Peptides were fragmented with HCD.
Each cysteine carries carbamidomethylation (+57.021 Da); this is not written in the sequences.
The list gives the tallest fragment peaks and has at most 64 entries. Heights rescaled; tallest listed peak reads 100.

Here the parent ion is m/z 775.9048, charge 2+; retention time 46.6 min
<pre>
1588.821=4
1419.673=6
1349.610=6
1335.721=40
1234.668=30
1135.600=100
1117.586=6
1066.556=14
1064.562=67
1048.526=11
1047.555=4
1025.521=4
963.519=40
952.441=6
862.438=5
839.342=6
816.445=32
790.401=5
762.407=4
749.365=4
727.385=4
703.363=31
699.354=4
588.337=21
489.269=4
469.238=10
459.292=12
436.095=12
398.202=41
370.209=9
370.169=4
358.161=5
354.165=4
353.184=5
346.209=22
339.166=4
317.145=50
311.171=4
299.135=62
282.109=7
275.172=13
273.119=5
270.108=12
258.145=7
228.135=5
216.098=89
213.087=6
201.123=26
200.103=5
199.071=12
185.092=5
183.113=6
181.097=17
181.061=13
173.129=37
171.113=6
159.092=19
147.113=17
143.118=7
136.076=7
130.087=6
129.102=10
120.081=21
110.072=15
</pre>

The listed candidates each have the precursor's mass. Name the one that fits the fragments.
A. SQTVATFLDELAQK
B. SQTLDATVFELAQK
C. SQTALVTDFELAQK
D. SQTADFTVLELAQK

Result: A, SQTVATFLDELAQK. How many b and y ions does each candidate match? 14 for A, 9 for B, 9 for C and 9 for D.

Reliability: 0.99
Ion assignments: 1135.60 y10, 216.10 b2, 1064.56 y9, 299.14 b3-H2O, 317.15 b3, 398.20 b4-H2O, 1335.72 y12, 963.52 y8, 173.13 internal-TV-CO, 816.45 y7, 703.36 y6, 1234.67 y11, 201.12 internal-TV, 346.21 y3, 588.34 y5, 120.08 F immonium, 147.11 y1, 275.17 y2, 459.29 y4, 199.07 b2-NH3, 129.10 y1-H2O, 469.24 b5-H2O, 143.12 internal-VA-CO, 258.15 y2-NH3, 1117.59 y10-H2O, 183.11 internal-TV-H2O, 171.11 internal-VA, 130.09 y1-NH3, 358.16 internal-LDE, 200.10 internal-AQ